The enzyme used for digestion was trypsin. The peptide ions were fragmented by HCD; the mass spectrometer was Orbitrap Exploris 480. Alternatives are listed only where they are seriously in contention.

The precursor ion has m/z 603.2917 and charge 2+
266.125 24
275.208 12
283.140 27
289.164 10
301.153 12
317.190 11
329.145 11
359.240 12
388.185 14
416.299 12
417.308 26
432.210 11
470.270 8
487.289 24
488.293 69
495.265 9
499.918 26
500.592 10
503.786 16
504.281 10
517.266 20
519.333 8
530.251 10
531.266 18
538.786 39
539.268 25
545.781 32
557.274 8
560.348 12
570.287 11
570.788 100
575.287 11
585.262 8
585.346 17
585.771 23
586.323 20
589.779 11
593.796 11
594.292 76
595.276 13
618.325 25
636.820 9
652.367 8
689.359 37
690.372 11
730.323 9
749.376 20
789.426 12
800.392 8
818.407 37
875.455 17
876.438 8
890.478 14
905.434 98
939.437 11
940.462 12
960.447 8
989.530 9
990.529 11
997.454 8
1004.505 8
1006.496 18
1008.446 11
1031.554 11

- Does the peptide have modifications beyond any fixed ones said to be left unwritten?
  No, nothing to report.

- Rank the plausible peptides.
  - DGKSEASENIR: confident

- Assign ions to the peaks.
  * 618.33 = y5
* 689.36 = y6
* 818.41 = y7
* 905.43 = y8
* 517.27 = y9^2
* 545.78 = y10^2
* 301.15 = b3
* 388.19 = b4
* 800.39 = y7-H2O
* 283.14 = b3-H2O
* 329.15 = b7-H2O^2
* 594.29 = parent-H2O^2